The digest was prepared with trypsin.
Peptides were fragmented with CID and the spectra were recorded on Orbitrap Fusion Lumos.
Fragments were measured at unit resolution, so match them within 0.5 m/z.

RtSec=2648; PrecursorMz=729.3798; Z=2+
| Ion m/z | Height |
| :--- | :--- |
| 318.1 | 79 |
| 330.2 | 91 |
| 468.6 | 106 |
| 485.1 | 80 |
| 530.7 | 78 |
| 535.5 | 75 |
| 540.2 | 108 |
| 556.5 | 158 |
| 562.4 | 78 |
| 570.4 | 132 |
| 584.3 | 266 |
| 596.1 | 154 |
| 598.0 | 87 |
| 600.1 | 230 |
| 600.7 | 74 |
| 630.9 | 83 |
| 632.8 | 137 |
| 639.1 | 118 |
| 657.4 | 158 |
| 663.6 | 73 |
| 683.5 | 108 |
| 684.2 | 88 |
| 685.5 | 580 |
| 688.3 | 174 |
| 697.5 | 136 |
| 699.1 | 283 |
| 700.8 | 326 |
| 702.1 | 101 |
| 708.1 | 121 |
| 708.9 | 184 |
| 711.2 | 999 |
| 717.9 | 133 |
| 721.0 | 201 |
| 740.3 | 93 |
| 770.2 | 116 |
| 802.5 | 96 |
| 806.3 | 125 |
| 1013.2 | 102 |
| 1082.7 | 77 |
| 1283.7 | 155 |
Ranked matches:
#1 (+229.16)-QSPDINQGVDR	fairly confident, 90%
Mods: a TMT 6/10/11-plex tag on the N-terminus
Calculated monoisotopic mass: 1456.7473 Da
Precursor error: -1.6 ppm
Intensity explained: 12%
Bond coverage: 3 of 10
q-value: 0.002
Measured neutral mass: 1456.745 Da
Order not shown by the fragments: Q1-D4, N6-D10
Peak annotations: a1 = 330.2, b4 = 657.4, y6 = 688.3, b5 = 770.2, y10-H2O = 1082.7, b10 = 1283.7